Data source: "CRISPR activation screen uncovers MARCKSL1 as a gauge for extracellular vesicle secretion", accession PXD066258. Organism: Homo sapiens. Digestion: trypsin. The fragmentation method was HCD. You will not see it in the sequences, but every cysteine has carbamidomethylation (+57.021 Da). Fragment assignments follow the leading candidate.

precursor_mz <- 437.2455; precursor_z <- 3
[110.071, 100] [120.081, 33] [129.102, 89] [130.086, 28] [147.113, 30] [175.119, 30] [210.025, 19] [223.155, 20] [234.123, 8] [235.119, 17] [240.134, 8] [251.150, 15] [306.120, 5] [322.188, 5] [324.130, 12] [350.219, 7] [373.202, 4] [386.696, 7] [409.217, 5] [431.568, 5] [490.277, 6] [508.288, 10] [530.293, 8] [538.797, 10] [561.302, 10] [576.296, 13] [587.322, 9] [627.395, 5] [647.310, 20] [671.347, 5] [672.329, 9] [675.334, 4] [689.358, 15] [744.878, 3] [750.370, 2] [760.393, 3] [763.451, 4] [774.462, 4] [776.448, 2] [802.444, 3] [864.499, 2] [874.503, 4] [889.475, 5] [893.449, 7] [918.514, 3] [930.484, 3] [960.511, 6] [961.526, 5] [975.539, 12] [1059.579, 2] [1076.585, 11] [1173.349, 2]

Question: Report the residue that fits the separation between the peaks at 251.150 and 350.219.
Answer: Spacing 99.069 -> valine (V), residue mass 99.068.

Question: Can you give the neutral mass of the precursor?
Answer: 1308.715 Da, i.e. (m/z − 1.00728) × 3.

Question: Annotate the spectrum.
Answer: 147.113 = y1 +K, 561.302 = y4 +ERE, 689.358 = y5 +Q, 802.444 = y6 +L, 889.475 = y7 +S, 960.511 = y8 +A, 1059.579 = y9 +V, 530.293 = y9++, 251.150 = b2 +HI, 350.219 = b3 +V, 508.288 = b5 +AS, 129.102 = y1-H2O, 130.086 = y1-NH3, 671.347 = y5-H2O, 672.329 = y5-NH3, 490.277 = b5-H2O, 223.155 = a2, 431.568 = parent-NH3+++, 110.071 = H immonium

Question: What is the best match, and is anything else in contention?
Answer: HIVASLQEREK 99%

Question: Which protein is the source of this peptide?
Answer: Palmitoyltransferase ZDHHC5 (ZDHHC5, Q9C0B5), residues 539 to 549.